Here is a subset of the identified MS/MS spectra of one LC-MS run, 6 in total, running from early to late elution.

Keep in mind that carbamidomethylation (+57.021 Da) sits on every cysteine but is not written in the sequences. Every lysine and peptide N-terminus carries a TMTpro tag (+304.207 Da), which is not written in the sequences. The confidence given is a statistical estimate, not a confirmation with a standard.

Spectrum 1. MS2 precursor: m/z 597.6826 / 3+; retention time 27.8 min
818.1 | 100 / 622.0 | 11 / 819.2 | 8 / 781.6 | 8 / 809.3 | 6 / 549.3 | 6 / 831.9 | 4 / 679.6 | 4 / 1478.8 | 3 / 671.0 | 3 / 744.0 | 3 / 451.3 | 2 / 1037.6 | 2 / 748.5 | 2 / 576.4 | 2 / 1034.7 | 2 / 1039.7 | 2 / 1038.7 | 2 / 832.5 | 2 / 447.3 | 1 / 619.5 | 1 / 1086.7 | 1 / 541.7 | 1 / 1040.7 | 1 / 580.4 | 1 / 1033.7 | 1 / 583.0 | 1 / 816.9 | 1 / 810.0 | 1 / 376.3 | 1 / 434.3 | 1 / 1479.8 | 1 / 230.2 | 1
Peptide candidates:
1. EDTKEEK: good, 90%
Fragment assignments: {"622.0": "y5 2+", "549.3": "b2", "679.6": "y6 2+"}

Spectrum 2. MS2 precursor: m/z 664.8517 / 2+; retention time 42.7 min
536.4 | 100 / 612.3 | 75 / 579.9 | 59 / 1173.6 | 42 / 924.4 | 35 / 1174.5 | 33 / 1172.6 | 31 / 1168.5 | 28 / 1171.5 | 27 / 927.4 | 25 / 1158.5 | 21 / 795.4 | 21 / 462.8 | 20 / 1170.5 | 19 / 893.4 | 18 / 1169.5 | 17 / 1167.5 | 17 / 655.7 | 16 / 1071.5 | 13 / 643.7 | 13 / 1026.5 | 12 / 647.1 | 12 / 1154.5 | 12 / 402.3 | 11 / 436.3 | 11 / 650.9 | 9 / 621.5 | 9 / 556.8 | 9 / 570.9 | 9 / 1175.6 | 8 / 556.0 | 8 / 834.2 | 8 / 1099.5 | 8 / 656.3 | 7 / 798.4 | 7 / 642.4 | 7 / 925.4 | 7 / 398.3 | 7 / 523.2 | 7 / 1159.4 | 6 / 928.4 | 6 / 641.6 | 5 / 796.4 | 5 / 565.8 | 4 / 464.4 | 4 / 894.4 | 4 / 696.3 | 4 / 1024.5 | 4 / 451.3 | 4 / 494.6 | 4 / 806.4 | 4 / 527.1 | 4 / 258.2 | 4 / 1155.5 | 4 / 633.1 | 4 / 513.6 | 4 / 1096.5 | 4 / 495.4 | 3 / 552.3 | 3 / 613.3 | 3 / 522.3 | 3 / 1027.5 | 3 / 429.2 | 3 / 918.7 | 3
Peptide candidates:
1. MSFQEVQR: good, 90%
Fragment assignments: {"927.4": "b5", "893.4": "y7", "655.7": "prec-H2O 2+", "1026.5": "b6", "1154.5": "b7", "402.3": "y3", "436.3": "b1", "798.4": "b4", "523.2": "b2", "928.4": "b5 isotope", "894.4": "y7 isotope", "806.4": "y6", "1155.5": "b7 isotope", "1027.5": "b6 isotope"}

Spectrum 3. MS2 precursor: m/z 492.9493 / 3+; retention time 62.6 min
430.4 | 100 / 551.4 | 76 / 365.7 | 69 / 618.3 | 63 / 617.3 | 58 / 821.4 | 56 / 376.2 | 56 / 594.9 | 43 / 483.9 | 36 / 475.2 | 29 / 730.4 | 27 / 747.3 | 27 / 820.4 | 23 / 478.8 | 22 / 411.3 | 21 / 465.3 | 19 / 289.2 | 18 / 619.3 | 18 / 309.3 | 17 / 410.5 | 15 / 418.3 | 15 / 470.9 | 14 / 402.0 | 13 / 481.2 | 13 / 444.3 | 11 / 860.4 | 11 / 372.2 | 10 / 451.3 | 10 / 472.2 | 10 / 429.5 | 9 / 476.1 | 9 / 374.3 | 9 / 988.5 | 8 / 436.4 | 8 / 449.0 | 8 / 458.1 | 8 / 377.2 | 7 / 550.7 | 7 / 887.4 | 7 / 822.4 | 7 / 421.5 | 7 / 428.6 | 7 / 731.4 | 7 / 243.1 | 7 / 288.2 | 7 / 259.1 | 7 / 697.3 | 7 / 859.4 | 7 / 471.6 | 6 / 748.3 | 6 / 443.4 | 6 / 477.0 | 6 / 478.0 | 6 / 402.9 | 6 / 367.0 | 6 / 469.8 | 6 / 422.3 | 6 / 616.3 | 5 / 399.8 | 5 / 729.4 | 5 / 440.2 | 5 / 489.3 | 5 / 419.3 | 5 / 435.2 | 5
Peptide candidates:
1. LAQLEELSNR: firm, 99%
Fragment assignments: {"430.4": "b5 2+", "551.4": "b7 2+", "618.3": "y5", "617.3": "b3", "376.2": "y3", "594.9": "b8 2+", "730.4": "b4", "747.3": "y6", "289.2": "y2", "619.3": "y5 isotope", "309.3": "b3 2+ or y5 2+", "418.3": "b1", "860.4": "y7", "472.2": "y4-NH3", "374.3": "y6 2+", "988.5": "y8 or b6", "377.2": "y3 isotope", "731.4": "b4 isotope", "859.4": "b5", "748.3": "y6 isotope", "729.4": "y6-H2O", "419.3": "b1 isotope"}

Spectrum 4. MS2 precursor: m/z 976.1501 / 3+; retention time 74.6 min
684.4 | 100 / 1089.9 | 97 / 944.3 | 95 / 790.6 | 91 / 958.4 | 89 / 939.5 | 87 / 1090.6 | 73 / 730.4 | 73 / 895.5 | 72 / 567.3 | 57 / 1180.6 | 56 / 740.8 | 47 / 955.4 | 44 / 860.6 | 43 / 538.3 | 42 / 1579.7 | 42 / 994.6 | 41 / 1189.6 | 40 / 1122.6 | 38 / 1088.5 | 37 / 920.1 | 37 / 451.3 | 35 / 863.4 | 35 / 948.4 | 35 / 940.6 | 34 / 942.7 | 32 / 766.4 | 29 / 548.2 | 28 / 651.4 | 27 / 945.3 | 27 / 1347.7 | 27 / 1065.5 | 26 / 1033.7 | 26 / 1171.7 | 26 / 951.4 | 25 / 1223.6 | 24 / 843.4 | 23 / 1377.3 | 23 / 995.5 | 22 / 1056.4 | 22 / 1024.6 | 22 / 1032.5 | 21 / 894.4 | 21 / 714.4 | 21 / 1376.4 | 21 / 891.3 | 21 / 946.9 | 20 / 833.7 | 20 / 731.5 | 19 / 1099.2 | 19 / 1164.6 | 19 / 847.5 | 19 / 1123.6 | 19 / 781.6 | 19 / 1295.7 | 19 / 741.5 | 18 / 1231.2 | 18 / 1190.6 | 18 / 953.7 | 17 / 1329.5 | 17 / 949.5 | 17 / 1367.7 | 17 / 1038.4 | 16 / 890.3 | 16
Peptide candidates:
1. DGEQLENNYLVSATGSTLYTQYR: good, 90%
Fragment assignments: {"944.3": "y7", "790.6": "b11 2+", "958.4": "b6-H2O", "939.5": "b15-H2O 2+", "1090.6": "b7", "730.4": "y5", "567.3": "y4", "1180.6": "b19 2+", "860.6": "b13-H2O 2+", "1579.7": "b11", "1189.6": "y10", "1088.5": "y9", "920.1": "b14 2+", "948.4": "b15 2+", "945.3": "y7 isotope", "1347.7": "y12", "1033.7": "b17-H2O 2+", "1171.7": "b19-H2O 2+ or y10-H2O", "843.4": "y6", "731.5": "y5 isotope", "1099.2": "b18 2+", "847.5": "b5", "781.6": "b11-H2O 2+", "1231.2": "b20 2+", "1190.6": "y10 isotope", "1367.7": "b9"}

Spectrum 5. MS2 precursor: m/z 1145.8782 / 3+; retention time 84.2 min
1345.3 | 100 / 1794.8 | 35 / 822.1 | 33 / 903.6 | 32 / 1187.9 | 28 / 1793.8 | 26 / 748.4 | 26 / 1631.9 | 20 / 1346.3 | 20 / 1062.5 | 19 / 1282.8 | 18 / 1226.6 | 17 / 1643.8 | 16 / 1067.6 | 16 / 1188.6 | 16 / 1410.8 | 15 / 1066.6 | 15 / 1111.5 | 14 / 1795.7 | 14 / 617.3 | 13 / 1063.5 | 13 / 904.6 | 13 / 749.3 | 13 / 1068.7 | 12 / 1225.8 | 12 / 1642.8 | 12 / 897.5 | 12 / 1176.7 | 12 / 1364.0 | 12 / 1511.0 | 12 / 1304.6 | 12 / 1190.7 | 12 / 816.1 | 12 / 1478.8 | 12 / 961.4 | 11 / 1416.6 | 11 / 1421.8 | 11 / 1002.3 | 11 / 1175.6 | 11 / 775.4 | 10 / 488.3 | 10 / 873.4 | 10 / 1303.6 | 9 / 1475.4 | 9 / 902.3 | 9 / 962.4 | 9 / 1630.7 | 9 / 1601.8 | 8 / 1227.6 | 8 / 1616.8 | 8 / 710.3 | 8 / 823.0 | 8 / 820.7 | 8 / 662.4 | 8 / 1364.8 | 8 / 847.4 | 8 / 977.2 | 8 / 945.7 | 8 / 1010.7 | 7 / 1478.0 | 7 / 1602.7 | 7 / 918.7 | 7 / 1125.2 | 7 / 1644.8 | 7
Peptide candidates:
1. EEVLQYCQEM[+15.9949]YPELQITNVMEANQR: firm, 99%
Fragment assignments: {"1794.8": "b11 isotope", "822.1": "y14 2+", "903.6": "y15 2+ or b5", "1187.9": "b16 2+", "1793.8": "b11", "748.4": "y6", "1062.5": "y9", "1226.6": "b7", "1066.6": "b6", "617.3": "y5", "1063.5": "y9 isotope", "749.3": "y6 isotope", "1642.8": "y14", "1176.7": "y19-H2O 2+", "961.4": "y8", "1416.6": "y12", "1175.6": "y10", "775.4": "b4", "488.3": "y4", "1303.6": "y11", "962.4": "y8 isotope", "1630.7": "b10", "1227.6": "b7 isotope", "662.4": "b3", "847.4": "y7", "977.2": "y16 2+", "1010.7": "b13 2+"}

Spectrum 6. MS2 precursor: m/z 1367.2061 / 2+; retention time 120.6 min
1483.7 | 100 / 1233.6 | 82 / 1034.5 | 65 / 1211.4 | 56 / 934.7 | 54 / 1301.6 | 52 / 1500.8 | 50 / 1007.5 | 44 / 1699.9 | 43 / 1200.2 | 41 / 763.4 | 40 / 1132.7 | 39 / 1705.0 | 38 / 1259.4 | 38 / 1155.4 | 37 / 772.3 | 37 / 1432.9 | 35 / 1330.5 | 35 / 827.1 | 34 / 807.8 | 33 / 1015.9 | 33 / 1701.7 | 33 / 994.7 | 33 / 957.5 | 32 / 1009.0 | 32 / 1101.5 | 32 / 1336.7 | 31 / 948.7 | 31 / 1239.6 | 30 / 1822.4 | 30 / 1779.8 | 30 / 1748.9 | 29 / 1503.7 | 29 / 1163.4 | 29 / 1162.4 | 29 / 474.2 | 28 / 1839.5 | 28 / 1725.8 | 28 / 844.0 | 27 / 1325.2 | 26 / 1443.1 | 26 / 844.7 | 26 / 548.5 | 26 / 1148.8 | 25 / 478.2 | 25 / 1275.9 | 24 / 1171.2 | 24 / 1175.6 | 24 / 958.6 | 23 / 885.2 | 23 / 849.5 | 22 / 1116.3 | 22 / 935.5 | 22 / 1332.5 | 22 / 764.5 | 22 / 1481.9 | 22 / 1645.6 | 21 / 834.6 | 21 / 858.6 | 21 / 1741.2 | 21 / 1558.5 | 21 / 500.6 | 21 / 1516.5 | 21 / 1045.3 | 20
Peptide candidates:
1. ELQEMVQAQAASGEELAVAVAER: good, 90%
Fragment assignments: {"1233.6": "b8", "1034.5": "b6", "1301.6": "y13", "1500.8": "y15", "1699.9": "y17", "1432.9": "b10", "957.5": "y9", "1748.9": "a14", "1503.7": "b11", "1162.4": "b7", "474.2": "y4", "958.6": "y9 isotope"}

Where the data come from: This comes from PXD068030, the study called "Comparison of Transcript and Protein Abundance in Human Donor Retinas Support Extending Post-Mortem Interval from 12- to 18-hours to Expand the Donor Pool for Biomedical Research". The biological material was derived from Homo sapiens. The study tested whether extending the post-mortem interval from 12 to 18 hours changes transcript and protein abundance in human donor retinas. Paired eyes from 7 donors were used: the right eye retina was preserved at 12 hours and the left eye at 18 hours. Proteins were measured by TMTpro 16-plex quantitative proteomics, with all samples in one multiplex split into high-pH fractions. Sample details: material: retina (macular punch inferior to fovea); mixed in multiplex: post-mortem interval 12 h and 18 h, 7 donors; fraction: high pH fraction 22% acetonitrile. Digestion of the proteins employed trypsin. The spectra come from Orbitrap Eclipse, and fragmentation was by CID. Fragment masses are of low resolution, good to about 0.5 m/z.